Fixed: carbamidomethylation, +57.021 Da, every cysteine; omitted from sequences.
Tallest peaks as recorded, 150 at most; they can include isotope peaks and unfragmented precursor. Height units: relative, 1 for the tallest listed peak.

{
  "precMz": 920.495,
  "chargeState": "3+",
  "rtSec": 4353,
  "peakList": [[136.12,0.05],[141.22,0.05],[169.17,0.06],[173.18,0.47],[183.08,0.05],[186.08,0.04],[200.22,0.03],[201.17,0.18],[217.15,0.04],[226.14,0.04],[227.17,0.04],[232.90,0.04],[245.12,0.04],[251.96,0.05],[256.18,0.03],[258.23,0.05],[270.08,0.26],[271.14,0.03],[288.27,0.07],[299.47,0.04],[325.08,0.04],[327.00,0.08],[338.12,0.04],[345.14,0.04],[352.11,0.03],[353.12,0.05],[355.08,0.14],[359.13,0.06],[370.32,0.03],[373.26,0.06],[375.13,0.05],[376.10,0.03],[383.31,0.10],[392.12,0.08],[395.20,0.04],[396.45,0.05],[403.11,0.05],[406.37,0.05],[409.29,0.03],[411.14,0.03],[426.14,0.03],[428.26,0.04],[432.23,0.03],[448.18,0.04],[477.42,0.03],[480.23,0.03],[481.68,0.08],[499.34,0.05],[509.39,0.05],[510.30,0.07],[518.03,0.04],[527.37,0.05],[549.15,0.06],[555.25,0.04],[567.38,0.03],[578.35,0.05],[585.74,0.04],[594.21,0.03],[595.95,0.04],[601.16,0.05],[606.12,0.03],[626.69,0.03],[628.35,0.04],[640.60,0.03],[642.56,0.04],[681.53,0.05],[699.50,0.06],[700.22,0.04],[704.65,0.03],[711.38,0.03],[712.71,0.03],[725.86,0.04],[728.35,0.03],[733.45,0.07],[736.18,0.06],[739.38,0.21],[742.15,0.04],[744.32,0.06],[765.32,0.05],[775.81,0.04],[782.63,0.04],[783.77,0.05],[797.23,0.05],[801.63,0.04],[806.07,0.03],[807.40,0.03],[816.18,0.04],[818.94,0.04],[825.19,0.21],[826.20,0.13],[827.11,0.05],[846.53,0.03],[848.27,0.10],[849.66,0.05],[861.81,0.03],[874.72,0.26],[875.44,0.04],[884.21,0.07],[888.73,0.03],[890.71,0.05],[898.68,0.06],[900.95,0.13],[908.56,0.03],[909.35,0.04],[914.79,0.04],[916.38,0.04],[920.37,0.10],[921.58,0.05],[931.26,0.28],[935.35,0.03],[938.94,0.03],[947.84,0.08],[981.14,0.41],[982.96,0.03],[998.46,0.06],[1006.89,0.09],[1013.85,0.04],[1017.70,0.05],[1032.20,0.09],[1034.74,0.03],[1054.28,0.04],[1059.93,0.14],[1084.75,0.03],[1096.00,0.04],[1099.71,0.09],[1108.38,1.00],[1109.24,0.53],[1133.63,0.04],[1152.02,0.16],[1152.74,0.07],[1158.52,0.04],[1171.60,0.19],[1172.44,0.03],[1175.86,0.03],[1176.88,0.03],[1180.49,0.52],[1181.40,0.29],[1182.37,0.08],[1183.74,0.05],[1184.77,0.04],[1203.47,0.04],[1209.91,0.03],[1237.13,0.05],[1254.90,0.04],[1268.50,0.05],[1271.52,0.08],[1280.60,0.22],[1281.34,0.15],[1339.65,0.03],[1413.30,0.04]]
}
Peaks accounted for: y15++ = 825.19; y16++ +V = 874.72; y17++ +L = 931.26; y20++ +GTV = 1059.93; y21++ +P = 1108.38; y21+++ = 739.38; y22++ +S = 1152.02; y23++ +G = 1180.49; y25++ +SI = 1280.60; b2 +TV = 201.17; b3 +S = 288.27; b8 = 699.50; b3-H2O = 270.08; b4-H2O = 383.31; a2 = 173.18; y23-NH3++ or y23-H2O++ = 1171.60; y25-H2O++ or y25-NH3++ = 1271.52
Sequence: TVSIGSPGTVLVSGGQQVRDTEFAVVR
ID confidence: 90%
Lower-ranked matches: n/a
PTMs: none; Monoisotopic mass: 2758.4614 Da; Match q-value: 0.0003; Stretches of unproven order: T1-V2, T9-V10, S13-R27

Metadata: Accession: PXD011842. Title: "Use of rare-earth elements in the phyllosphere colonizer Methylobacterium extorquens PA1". Organism: Methylorubrum extorquens PA1. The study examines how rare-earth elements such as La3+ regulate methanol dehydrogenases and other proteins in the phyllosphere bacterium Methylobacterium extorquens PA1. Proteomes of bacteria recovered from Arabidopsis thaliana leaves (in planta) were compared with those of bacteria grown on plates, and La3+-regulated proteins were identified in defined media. Experimental condition: strain: PA1; material: bacterial cells. Enzymatic digestion was performed using trypsin. Acquisition: HCD on Orbitrap Fusion. Expect fragment mass errors of up to 0.5 m/z.